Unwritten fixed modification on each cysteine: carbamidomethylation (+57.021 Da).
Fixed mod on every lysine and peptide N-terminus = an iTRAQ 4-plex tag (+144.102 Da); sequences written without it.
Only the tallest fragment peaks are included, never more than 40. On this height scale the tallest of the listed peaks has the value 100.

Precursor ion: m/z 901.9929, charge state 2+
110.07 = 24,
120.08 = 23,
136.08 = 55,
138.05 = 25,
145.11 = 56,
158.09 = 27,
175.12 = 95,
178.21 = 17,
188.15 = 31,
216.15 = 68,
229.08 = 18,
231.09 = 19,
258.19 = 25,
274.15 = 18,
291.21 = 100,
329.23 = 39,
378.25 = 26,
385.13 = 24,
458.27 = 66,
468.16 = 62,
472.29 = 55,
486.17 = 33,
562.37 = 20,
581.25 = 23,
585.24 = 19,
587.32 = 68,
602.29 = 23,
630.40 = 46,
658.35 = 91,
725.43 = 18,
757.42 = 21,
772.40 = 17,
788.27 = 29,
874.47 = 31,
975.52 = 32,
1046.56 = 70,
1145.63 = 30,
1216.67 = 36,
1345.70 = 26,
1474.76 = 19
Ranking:
#1 ALEEAVATGTLNLSNR (confidence 0.99)
Formula: C73[13C]3H131N22[15N]O27
Precursor mass error: +3.1 ppm
Backbone bonds with an ion: 9 of 15
Observed mass: 1801.971 Da
Ion assignments: y1 = 175.12, b5 = 658.35, y10 = 1046.56, b1 = 216.15, b4 = 587.32, b3 = 458.27, whole tag = 145.11, b2 = 329.23, y12 = 1216.67, y9 = 975.52, y8 = 874.47, a1 = 188.15, y11 = 1145.63, y1-NH3 = 158.09, y13 = 1345.70, b6 = 757.42, y14 = 1474.76

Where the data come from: Sampled organism(s): Mus musculus. Experimental condition: material: sperm; itraq mix: Cmtm4 knockout and wild type. Digestion of the proteins employed trypsin. Tandem mass spectra were obtained on Q Exactive.